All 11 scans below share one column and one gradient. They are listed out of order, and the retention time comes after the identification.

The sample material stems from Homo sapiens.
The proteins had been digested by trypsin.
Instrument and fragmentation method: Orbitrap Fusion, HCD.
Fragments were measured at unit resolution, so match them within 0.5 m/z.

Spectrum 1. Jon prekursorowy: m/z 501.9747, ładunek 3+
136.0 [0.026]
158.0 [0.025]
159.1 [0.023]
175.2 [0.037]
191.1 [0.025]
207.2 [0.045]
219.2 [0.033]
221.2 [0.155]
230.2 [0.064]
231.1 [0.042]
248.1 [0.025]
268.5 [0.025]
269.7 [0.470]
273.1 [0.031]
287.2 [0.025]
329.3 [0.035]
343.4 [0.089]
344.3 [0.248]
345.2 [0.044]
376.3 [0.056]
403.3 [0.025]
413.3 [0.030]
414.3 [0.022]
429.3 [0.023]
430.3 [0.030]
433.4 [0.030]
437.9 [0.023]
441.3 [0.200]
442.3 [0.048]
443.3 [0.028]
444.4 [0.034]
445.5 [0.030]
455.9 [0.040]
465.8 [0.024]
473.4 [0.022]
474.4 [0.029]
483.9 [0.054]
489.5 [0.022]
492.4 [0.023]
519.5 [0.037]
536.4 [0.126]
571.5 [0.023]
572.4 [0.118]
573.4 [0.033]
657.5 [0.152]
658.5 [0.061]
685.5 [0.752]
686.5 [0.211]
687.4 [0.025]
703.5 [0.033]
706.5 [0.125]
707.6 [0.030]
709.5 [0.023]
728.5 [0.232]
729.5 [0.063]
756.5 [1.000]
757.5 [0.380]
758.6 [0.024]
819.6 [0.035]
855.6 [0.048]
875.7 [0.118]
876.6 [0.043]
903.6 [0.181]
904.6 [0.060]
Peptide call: (tmt)-ITQLLGLPTYR
Confidence: 0.98
Next best: none found
Peak assignments: y1 at 175.2 | y4 at 536.4 | y6 at 706.5 | y7 at 819.6 | b1 at 343.4 | b2 at 444.4 | b3 at 572.4 | b4 at 685.5 | b6 at 855.6 | a4 at 657.5 | b3+i at 573.4 | b4+i at 686.5 | y6+i at 707.6
RT: 103.4 min

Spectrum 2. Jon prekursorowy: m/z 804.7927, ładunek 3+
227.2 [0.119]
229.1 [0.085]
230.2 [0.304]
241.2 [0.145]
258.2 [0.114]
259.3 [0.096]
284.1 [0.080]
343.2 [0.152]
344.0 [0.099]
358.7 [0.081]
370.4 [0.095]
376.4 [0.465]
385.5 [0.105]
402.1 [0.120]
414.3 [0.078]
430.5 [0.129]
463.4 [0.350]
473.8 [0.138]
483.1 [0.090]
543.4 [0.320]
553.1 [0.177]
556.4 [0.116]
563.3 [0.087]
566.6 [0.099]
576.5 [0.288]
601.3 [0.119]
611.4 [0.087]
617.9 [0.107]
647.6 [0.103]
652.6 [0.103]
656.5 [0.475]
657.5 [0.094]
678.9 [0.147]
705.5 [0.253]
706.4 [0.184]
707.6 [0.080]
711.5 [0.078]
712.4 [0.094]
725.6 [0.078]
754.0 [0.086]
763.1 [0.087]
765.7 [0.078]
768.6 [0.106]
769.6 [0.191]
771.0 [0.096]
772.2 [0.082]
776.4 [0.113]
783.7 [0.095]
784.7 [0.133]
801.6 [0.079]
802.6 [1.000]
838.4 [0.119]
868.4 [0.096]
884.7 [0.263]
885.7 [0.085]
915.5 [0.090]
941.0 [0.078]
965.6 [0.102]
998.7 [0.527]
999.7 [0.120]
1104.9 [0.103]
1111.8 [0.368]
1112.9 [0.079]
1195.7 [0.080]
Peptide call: (tmt)-EAIILDNLQEELPEISK(tmt)
Confidence: 0.99
Next best: none found
Peak assignments: y1 at 376.4 | y2 at 463.4 | y3 at 576.5 | y4 at 705.5 | y5 at 802.6 | b2 at 430.5 | b3 at 543.4 | b4 at 656.5 | b5 at 769.6 | b6 at 884.7 | b7 at 998.7 | b8 at 1111.8 | b8(2+) at 556.4 | b9-18(2+) at 611.4 | b4+i at 657.5 | b6+i at 885.7 | b7+i at 999.7 | b8+i at 1112.9
RT: 130.4 min

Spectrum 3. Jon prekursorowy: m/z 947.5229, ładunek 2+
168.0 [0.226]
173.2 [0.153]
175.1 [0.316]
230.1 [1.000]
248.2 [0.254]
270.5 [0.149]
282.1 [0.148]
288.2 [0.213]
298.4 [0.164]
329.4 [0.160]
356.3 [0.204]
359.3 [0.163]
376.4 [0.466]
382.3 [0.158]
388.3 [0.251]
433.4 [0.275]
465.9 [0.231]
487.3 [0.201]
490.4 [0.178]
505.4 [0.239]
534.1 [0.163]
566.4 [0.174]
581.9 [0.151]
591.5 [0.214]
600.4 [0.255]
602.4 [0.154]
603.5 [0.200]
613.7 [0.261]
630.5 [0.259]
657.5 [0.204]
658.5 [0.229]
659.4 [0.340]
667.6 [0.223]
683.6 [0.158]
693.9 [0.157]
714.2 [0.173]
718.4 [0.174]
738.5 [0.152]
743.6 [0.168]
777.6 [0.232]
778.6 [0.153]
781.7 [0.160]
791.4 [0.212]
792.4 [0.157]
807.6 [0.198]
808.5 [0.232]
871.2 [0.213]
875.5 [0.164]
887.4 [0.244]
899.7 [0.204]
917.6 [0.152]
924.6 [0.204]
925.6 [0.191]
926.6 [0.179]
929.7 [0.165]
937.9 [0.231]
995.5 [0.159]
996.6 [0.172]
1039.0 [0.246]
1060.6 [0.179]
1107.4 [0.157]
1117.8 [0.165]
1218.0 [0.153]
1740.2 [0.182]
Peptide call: (tmt)-WNQLQAFWGTGK(tmt)
Confidence: 0.99
Next best: none found
Peak assignments: y1 at 376.4 | y2 at 433.4 | y4 at 591.5 | y5 at 777.6 | y6 at 924.6 | b3 at 658.5 | b5 at 899.7 | b7 at 1117.8 | y1-17 at 359.3 | a1 at 388.3 | a3 at 630.5 | a4 at 743.6
RT: 111.0 min

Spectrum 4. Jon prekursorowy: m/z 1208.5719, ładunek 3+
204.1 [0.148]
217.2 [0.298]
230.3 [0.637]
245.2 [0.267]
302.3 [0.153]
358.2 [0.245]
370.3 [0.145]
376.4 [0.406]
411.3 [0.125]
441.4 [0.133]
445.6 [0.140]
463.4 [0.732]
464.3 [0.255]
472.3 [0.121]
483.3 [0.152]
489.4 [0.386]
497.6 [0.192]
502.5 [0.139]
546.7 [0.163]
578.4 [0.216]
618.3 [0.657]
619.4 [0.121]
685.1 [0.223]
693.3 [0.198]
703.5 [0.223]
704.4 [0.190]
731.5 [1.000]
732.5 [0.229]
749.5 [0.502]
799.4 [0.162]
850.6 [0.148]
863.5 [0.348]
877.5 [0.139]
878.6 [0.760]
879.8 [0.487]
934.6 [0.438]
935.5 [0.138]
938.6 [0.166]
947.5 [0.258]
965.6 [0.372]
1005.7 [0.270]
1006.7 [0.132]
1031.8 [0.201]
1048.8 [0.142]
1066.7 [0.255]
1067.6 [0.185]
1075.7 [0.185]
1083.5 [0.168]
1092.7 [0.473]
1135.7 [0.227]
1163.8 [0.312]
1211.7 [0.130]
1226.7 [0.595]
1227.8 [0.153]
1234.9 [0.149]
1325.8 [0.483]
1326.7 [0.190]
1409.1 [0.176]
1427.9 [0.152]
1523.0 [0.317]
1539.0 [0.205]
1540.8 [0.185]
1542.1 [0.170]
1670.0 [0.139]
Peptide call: (tmt)-GSDELFSTC(cam)VTNGPFIMSSNSASAANGNDSK(tmt)
Confidence: 0.99
Next best: none found
Peak assignments: y1 at 376.4 | y2 at 463.4 | y3 at 578.4 | y5 at 749.5 | y6 at 863.5 | y7 at 934.6 | y8 at 1005.7 | y9 at 1092.7 | y10 at 1163.8 | b3 at 489.4 | b4 at 618.3 | b5 at 731.5 | b6 at 878.6 | b8 at 1066.7 | b9 at 1226.7 | b10 at 1325.8 | b12 at 1540.8 | y9-17 at 1075.7 | b7-18 at 947.5 | a5 at 703.5 | b7 or y17(2+) at 965.6 | y2+i at 464.3 | b4+i at 619.4 | b5+i at 732.5 | y7+i at 935.5 | y8+i at 1006.7 | b8+i at 1067.6 | b9+i at 1227.8 | b10+i at 1326.7
RT: 103.0 min

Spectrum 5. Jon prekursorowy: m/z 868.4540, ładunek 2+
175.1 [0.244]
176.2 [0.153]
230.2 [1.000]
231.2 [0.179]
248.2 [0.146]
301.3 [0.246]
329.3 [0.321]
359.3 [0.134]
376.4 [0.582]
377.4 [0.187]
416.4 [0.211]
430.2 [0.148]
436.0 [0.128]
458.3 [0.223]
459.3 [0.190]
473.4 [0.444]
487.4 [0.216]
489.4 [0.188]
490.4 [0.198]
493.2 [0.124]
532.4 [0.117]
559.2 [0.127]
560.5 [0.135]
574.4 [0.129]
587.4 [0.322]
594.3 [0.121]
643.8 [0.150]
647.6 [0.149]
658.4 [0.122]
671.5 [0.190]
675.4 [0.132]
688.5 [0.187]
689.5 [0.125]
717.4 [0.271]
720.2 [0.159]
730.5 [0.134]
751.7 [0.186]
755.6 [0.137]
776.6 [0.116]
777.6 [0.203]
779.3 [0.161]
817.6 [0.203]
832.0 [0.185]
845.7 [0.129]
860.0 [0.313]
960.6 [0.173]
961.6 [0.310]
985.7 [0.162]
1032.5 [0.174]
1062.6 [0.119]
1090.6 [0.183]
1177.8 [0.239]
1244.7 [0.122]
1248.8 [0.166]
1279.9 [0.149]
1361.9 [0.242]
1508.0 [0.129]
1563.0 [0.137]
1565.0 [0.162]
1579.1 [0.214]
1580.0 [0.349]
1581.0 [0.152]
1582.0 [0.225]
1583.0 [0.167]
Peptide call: (tmt)-VEEEEDESALK(tmt)
Confidence: 0.99
Next best: none found
Peak assignments: y1 at 376.4 | y2 at 489.4 | y3 at 560.5 | y5 at 776.6 | b1 at 329.3 | b2 at 458.3 | b3 at 587.4 | b6 at 960.6 | y1-17 at 359.3 | a1 at 301.3 | a4 at 688.5 | y1+i at 377.4
RT: 41.7 min

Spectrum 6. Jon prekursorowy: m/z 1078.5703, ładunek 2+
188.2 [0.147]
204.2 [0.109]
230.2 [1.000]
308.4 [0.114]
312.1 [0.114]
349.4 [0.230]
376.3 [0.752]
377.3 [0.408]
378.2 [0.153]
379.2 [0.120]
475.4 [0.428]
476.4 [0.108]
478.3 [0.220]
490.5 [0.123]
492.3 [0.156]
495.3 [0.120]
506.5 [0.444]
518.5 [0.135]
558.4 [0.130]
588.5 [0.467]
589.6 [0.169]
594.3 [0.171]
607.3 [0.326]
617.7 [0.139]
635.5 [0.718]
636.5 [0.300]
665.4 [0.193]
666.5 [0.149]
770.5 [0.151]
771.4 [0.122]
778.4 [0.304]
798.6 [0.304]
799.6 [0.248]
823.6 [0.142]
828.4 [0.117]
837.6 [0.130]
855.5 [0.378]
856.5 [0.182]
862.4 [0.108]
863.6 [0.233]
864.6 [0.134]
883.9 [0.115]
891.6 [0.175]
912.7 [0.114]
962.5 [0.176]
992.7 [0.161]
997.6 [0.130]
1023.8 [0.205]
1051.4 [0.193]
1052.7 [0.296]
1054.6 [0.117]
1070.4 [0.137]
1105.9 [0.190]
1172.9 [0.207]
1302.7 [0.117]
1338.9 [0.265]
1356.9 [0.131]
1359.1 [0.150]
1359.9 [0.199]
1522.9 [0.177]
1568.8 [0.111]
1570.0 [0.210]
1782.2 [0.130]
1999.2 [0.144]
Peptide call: (tmt)-FEEYGPVIEC(cam)DIVK(tmt)
Confidence: 0.99
Next best: none found
Peak assignments: y1 at 376.3 | y2 at 475.4 | y3 at 588.5 | y5 at 863.6 | y6 at 992.7 | y7 at 1105.9 | y10 at 1359.1 | b2 at 506.5 | b3 at 635.5 | b4 at 798.6 | b5 at 855.5 | b7 at 1051.4 | b11 at 1568.8 | b5-18 at 837.6 | a1 at 349.4 | a2 at 478.3 | a3 at 607.3 | a4 at 770.5 | y2+i at 476.4 | y3+i at 589.6 | b3+i at 636.5 | b5+i at 856.5 | y5+i at 864.6
RT: 101.1 min

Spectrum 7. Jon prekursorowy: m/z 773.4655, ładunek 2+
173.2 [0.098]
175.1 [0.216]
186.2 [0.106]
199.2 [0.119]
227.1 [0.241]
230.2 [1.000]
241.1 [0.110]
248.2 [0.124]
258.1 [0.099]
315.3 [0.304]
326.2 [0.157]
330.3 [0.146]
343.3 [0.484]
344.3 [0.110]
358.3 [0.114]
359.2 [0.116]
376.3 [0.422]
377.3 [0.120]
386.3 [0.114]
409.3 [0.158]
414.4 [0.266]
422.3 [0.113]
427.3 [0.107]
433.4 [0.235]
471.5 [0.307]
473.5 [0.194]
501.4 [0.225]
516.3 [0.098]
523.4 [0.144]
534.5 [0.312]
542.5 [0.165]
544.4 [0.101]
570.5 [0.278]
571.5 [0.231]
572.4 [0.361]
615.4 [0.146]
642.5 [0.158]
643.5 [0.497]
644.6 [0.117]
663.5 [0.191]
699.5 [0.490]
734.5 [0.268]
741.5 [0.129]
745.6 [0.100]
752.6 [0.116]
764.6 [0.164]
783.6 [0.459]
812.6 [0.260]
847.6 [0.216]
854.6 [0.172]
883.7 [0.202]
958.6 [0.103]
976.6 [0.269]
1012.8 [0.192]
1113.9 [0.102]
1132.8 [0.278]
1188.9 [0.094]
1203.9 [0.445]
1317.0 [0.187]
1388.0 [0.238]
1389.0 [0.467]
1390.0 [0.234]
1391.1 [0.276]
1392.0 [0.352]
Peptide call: (tmt)-LAGVELAETGK(tmt)
Confidence: 0.99
Next best: none found
Peak assignments: y1 at 376.3 | y2 at 433.4 | y3 at 534.5 | y4 at 663.5 | y5 at 734.5 | y6 at 847.6 | y7 at 976.6 | y9 at 1132.8 | y10 at 1203.9 | b1 at 343.3 | b2 at 414.4 | b3 at 471.5 | b4 at 570.5 | b5 at 699.5 | b6 at 812.6 | b7 at 883.7 | b8 at 1012.8 | b9 at 1113.9 | a1 at 315.3 | a4 at 542.5 | parent-18(2+) at 764.6 | y1+i at 377.3
RT: 64.1 min

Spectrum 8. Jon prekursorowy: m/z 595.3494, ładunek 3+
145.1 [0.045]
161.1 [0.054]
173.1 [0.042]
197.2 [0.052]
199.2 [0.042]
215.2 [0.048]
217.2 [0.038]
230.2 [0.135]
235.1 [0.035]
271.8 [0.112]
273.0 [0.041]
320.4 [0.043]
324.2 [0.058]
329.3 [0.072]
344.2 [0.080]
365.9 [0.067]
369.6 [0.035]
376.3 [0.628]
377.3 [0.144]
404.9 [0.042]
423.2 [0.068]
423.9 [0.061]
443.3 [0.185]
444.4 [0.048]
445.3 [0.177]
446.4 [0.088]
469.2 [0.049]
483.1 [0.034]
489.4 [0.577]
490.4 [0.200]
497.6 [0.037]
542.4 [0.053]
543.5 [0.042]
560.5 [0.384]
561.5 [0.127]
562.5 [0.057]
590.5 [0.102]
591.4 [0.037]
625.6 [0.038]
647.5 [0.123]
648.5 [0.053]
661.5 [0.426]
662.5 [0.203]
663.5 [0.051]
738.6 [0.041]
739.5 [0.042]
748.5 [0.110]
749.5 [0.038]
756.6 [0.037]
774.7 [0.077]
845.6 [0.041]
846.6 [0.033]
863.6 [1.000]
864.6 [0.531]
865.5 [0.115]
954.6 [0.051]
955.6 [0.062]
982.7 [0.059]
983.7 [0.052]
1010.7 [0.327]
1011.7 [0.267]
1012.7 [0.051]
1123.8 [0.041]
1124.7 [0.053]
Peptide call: (tmt)-VNFGTDFLTAIK(tmt)
Confidence: 0.99
Next best: none found
Peak assignments: y1 at 376.3 | y2 at 489.4 | y3 at 560.5 | y4 at 661.5 | y5 at 774.7 | b1 at 329.3 | b2 at 443.3 | b3 at 590.5 | b4 at 647.5 | b5 at 748.5 | b6 at 863.6 | b7 at 1010.7 | b8 at 1123.8 | y5-18 at 756.6 | y1+i at 377.3 | b2+i at 444.4 | y2+i at 490.4 | y3+i at 561.5 | b3+i at 591.4 | y4+i at 662.5 | b5+i at 749.5 | b6+i at 864.6 | b7+i at 1011.7
RT: 119.1 min

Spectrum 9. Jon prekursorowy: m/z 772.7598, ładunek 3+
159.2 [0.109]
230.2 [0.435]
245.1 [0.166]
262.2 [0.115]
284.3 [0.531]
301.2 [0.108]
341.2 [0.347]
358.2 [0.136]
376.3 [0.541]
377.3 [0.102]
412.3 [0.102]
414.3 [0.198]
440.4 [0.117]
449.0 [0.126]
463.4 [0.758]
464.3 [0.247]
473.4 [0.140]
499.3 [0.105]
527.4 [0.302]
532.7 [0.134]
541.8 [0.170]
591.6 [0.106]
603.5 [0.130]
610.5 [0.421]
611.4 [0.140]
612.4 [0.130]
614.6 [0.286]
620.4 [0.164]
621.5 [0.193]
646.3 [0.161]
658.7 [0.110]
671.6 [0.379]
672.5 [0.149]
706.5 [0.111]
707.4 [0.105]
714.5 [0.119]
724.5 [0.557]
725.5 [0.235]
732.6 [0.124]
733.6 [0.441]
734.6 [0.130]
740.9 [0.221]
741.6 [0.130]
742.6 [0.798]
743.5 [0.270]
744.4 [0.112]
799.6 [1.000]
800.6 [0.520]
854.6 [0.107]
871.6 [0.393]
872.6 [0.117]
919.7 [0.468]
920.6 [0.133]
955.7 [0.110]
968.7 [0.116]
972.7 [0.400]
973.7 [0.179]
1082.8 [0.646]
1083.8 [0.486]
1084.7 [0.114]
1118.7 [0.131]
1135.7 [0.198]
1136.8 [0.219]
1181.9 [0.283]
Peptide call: (tmt)-ALLSGAGPADVYTFNFSK(tmt)
Confidence: 0.99
Next best: none found
Peak assignments: y1 at 376.3 | y2 at 463.4 | y3 at 610.5 | y4 at 724.5 | y5 at 871.6 | y6 at 972.7 | y7 at 1135.7 | b2 at 414.3 | b3 at 527.4 | b4 at 614.6 | b5 at 671.6 | b6 at 742.6 | b7 at 799.6 | b10 at 1082.8 | b11 at 1181.9 | b11(2+) at 591.6 | y7-17 at 1118.7 | b13-18(2+) or a6 at 714.5 | y1+i at 377.3 | y2+i at 464.3 | y3+i at 611.4 | b5+i at 672.5 | y4+i at 725.5 | b6+i at 743.5 | b7+i at 800.6 | y5+i at 872.6 | y6+i at 973.7 | b10+i at 1083.8
RT: 117.3 min

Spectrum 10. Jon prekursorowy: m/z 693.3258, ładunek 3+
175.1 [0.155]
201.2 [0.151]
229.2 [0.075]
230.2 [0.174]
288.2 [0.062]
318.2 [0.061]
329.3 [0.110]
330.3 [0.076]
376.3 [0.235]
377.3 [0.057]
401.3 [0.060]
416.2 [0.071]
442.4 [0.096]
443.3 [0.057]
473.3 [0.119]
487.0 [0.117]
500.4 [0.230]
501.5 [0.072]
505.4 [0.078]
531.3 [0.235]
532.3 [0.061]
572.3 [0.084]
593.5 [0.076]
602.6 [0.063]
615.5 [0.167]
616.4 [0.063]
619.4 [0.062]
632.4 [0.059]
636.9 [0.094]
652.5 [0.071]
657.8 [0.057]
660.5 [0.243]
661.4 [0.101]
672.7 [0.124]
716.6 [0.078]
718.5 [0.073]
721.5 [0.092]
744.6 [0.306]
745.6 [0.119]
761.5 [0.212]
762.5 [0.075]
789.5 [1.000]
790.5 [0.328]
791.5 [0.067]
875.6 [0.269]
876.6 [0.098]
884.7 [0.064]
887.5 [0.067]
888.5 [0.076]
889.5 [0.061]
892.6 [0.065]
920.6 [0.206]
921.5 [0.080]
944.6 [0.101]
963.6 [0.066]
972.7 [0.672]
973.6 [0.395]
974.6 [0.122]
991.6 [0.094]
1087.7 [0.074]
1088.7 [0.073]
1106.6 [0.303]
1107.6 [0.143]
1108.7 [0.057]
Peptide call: (tmt)-GEDEEMADPMEDVIIR
Confidence: 0.99
Next best: none found
Peak assignments: y1 at 175.1 | y2 at 288.2 | y3 at 401.3 | y3(2+) at 201.2 | y4 at 500.4 | y5 at 615.5 | y6 at 744.6 | y7 at 875.6 | y8 at 972.7 | y8(2+) at 487.0 | y9 at 1087.7 | b2 at 416.2 | b3 at 531.3 | b4 at 660.5 | b5 at 789.5 | b6 at 920.6 | b7 at 991.6 | b8 at 1106.6 | b9(2+) at 602.6 | b9-18(2+) at 593.5 | a5 at 761.5 | a6 at 892.6 | a7 at 963.6 | y4+i at 501.5 | b3+i at 532.3 | y5+i at 616.4 | b4+i at 661.4 | y6+i at 745.6 | b5+i at 790.5 | y7+i at 876.6 | b6+i at 921.5 | y8+i at 973.6 | b8+i at 1107.6
RT: 89.4 min

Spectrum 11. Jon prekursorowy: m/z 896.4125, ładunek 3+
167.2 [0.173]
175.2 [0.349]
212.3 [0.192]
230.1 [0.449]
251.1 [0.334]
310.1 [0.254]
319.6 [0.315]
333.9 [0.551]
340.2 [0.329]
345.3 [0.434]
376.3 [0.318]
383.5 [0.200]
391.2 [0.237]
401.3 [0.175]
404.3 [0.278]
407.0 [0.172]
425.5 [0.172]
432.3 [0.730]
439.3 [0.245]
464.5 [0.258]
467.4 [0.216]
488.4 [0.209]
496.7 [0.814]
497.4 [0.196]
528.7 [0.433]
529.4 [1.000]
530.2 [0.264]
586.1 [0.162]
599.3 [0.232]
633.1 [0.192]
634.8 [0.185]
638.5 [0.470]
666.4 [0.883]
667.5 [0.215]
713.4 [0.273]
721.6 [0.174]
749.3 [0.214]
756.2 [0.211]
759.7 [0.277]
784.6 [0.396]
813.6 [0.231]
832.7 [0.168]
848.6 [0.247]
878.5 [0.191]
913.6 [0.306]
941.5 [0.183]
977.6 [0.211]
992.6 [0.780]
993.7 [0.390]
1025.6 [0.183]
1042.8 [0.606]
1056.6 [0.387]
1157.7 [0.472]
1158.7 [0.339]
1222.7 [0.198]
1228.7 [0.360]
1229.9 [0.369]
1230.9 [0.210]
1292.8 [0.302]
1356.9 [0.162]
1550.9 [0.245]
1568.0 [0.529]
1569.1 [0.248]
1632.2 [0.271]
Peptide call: (tmt)-DSPHM(ox)QDPNQADEEAM(ox)TQIIR
Confidence: 0.99
Next best: none found
Peak assignments: y1 at 175.2 | y3 at 401.3 | y7 at 848.6 | y8 at 977.6 | y11 at 1292.8 | b1 at 345.3 | b2 at 432.3 | b4 at 666.4 | b4(2+) at 333.9 | b6 at 941.5 | b7 at 1056.6 | b7(2+) at 528.7 | a2 at 404.3 | b3 or y4 at 529.4 | b4+i at 667.5
RT: 30.1 min